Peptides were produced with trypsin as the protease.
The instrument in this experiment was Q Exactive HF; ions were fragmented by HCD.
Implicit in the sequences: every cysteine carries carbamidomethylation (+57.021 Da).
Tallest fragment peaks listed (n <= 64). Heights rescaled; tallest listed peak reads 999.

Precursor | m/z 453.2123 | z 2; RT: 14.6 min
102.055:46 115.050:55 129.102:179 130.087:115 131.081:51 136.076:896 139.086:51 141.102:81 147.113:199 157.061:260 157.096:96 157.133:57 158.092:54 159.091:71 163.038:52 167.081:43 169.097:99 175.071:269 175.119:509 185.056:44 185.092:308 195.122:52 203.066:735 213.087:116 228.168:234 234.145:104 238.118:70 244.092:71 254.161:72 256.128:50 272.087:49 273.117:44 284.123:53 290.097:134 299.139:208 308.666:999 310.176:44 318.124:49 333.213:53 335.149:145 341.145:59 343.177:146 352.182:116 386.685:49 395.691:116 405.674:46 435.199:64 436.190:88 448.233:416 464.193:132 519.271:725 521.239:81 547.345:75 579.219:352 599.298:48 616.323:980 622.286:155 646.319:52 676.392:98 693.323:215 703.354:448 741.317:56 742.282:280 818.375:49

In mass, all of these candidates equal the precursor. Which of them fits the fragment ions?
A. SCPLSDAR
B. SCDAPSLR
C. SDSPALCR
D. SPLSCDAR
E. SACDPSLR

SDSPALCR, labeled C. A count of matched b and y ions gives 2 for A, 2 for B, 11 for C, 3 for D and 2 for E.

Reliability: confident
Ions assigned: 141.102 int PA-CO, 157.096 int SP-CO, 158.092 y1-NH3, 167.081 int SP-H2O, 169.097 int PA, 175.071 a2, 175.119 y1, 185.056 b2-H2O, 185.092 int SP, 203.066 b2, 238.118 int SPA-H2O, 256.128 int SPA, 272.087 b3-H2O, 290.097 b3, 308.666 y5²⁺, 318.124 y2-NH3, 335.149 y2, 343.177 y6-H2O²⁺, 352.182 y6²⁺, 448.233 y3, 519.271 y4, 599.298 y5-NH3, 616.323 y5, 703.354 y6, 818.375 y7
Apparently also in the isolation window: DPATDQMK (2+), giving 147.113 y1, 213.087 b2, 284.123 b3, 521.239 y4, 622.286 y5, 693.323 y6